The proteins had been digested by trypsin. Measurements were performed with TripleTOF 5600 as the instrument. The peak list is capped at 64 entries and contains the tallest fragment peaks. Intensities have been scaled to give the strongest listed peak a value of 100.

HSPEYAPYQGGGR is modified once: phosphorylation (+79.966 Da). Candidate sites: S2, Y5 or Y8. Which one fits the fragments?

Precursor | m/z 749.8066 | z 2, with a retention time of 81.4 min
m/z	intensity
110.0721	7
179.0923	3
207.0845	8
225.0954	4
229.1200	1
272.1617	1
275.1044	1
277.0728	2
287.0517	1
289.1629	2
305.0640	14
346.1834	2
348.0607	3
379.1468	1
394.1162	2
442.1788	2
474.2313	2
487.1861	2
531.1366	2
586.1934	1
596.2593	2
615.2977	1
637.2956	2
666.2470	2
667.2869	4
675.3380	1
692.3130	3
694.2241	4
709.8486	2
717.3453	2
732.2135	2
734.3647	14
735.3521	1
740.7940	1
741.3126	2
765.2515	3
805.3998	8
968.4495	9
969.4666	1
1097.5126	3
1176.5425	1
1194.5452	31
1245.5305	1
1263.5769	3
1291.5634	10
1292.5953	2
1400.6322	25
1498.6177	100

The assignment to S2 agrees with b2 at 305.0640, y9 at 968.4495 and y11 at 1194.5452, while the assignment to Y5 does not. Ion evidence (b2 at 305.0640, y7 at 734.3647 and y11 at 1194.5452) fits S2, not Y8. It is on S2, making the peptide HS(ph)PEYAPYQGGGR.

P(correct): 99%
Peak annotations: 110.0721 is imm(H) | 207.0845 is b2-H3PO4 | 277.0728 is a2 | 287.0517 is b2-H2O | 289.1629 is y3 | 305.0640 is b2 | 346.1834 is y4 | 637.2956 is y6 | 667.2869 is b6-H3PO4 | 694.2241 is b5 | 717.3453 is y7-NH3 | 734.3647 is y7 | 740.7940 is precursor-H2O++ | 765.2515 is b6 | 805.3998 is y8 | 968.4495 is y9 | 1097.5126 is y10 | 1176.5425 is y11-H2O | 1194.5452 is y11 | 1263.5769 is y12-H3PO4 | 1498.6177 is precursor